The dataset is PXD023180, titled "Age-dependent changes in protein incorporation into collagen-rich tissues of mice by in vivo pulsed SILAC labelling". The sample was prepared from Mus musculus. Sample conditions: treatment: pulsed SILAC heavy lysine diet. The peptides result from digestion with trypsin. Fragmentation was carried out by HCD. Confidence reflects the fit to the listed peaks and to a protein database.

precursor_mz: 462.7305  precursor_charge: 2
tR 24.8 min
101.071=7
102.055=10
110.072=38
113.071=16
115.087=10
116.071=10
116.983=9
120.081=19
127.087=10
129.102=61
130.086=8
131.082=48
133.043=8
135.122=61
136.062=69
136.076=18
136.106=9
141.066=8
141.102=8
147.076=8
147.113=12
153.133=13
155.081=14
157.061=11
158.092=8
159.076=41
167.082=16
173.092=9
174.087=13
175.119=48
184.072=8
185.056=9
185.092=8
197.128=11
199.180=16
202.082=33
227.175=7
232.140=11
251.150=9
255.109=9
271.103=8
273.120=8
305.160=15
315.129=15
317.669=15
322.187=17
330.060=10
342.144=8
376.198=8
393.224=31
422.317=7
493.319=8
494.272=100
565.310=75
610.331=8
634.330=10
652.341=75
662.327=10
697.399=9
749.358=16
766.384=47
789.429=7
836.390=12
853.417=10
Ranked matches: {"ASNSATAFR": 0.99}
Elemental formula: C38H61N13O14
Calculated monoisotopic mass: 923.4461 Da
Share of listed intensity explained: 55%
Backbone bonds with an ion: 8 of 8
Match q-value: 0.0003
From protein: Collagen alpha-3(VI) chain (Col6a3, E9PWQ3)
Residues: 1787-1795
Observed mass: 923.446 Da
Order not fixed by the main ion series: none
Labelled peaks: 120.081 immonium F | 131.082 a2 | 141.066 b2-18 | 155.081 internal AT-18 | 158.092 y1-17 | 159.076 b2 | 173.092 internal AT | 174.087 internal SN-28 | 175.119 y1 | 184.072 internal SN-18 | 202.082 internal SN | 255.109 b3-18 | 273.120 b3 | 305.160 y2-17 | 317.669 y6-18(2+) | 322.187 y2 | 342.144 b4-18 | 376.198 y3-17 | 393.224 y3 | 494.272 y4 | 565.310 y5 | 634.330 y6-18 | 652.341 y6 | 749.358 y7-17 | 766.384 y7 | 836.390 y8-17 | 853.417 y8